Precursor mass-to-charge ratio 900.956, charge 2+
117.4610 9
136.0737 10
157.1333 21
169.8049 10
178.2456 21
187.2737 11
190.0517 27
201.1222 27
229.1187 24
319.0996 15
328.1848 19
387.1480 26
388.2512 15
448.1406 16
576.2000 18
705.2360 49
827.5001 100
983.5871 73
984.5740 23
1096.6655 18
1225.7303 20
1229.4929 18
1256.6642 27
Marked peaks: 388.2512 [y4], 827.5001 [y9], 983.5871 [y11], 1096.6655 [y12], 1225.7303 [y13], 190.0517 [b1], 319.0996 [b2], 448.1406 [b3], 576.2000 [b4], 705.2360 [b5], 201.1222 [internal SL], 387.1480 [internal EEQ]
Suggested sequence: (ac)-M(ox)EEQEIGVPAASLAGIK [confident]
Mods: acetylation on the N-terminus and oxidation on M1 | Formula: C77H129N19O28S | Matched intensity: 67% | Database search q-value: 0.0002 | Residues the ladder does not order: G7-V8, P9-L13, A14-K17

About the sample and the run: Sample details: organism: Saccharomyces cerevisiae. Protein cleavage by trypsin. Precursor fragmentation: HCD.